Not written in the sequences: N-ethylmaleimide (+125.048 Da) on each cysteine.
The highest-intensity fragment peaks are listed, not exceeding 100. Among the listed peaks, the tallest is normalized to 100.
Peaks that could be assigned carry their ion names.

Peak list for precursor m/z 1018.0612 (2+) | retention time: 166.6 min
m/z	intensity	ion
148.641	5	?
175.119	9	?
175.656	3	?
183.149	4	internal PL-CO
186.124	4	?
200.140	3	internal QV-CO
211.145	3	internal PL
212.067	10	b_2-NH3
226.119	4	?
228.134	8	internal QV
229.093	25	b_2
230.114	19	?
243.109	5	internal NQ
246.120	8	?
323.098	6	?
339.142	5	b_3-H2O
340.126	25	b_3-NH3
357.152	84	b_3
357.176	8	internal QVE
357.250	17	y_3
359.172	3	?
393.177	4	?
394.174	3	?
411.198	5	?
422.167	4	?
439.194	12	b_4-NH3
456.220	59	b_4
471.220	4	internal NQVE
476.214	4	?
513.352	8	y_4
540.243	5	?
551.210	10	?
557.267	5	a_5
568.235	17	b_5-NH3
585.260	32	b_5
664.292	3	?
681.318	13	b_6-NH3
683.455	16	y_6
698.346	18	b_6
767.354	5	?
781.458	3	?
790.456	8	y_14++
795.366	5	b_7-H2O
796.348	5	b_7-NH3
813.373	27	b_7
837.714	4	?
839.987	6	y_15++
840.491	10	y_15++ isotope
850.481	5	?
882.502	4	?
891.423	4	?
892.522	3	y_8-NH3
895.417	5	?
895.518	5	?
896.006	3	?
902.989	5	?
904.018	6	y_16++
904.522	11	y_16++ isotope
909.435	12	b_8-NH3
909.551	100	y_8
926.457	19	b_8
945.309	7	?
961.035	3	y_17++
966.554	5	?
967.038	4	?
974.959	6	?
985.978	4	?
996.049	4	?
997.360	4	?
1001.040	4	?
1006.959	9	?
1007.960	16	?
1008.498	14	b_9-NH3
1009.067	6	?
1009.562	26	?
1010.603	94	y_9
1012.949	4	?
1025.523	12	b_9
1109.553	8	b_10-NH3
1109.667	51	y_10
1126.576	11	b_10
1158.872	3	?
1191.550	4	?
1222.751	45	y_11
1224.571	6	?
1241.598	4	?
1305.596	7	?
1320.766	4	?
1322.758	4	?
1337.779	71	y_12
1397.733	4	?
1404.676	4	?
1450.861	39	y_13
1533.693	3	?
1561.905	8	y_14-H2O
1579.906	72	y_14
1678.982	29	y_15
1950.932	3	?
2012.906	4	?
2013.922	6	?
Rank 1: NNQVEIDLVTPEGLRPLK
Estimated probability: 99%
Close rivals: none found
Molecular formula: C89H151N25O29; Bond coverage: 13 of 17; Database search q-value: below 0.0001; Source protein: DNA damage-binding protein 1 (pic, Q9XYZ5); Position in protein: 36-53; Organism: Drosophila melanogaster; Precursor neutral mass: 2034.108 Da; Order taken from the database: P11-E12, G13-L14, P16-K18

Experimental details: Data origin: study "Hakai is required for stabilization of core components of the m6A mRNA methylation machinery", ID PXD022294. The sample was sourced from Drosophila melanogaster. Conditions of this sample: strain: S2R+; material: cells; genotype: control knockdown (lacZ dsRNA). Enzymatic digestion was performed using trypsin. Data were collected with HCD fragmentation on Q Exactive Plus.